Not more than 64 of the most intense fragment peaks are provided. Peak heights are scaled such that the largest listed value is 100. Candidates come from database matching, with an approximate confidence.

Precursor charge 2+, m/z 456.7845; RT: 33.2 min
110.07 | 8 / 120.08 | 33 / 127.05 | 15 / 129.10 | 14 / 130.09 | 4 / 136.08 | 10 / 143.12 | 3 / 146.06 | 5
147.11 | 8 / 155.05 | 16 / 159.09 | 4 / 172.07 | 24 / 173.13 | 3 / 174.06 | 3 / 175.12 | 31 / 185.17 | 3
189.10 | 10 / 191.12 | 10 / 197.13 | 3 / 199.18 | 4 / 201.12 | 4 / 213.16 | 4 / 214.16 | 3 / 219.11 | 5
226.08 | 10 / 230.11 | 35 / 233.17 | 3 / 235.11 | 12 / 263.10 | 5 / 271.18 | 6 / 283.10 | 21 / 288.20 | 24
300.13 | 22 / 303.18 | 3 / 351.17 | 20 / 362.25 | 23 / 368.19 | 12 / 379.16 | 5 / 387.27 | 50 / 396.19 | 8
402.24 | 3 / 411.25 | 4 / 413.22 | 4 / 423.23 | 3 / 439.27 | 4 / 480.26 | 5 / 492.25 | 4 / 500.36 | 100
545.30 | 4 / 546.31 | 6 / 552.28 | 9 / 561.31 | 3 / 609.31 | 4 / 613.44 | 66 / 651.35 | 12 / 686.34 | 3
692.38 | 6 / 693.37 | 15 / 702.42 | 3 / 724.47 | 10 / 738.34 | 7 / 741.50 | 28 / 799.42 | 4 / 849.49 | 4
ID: GNQLLVLR
Estimated probability: 0.99
Chemical formula: C40H73N13O11
Precursor mass error: -0.9 ppm
Intensity explained: 52%
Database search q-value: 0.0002
Labelled peaks: 155.05: b2-NH3, 172.07: b2, 175.12: y1, 185.17: LV-CO internal, 213.16: LV internal, 271.18: y2-NH3, 283.10: b3-NH3, 288.20: y2, 300.13: b3, 387.27: y3, 396.19: b4-NH3, 413.22: b4, 500.36: y4, 613.44: y5, 724.47: y6-NH3, 741.50: y6

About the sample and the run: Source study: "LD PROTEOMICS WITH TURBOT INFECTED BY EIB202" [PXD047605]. The sample was prepared from Scophthalmus maximus. The sample: material: liver lipid droplets; time: 48 hours post-injection; treatment: PBS injection (control). Proteolytic enzyme: trypsin. Instrument used: Q Exactive HF. Fragmentation used: HCD.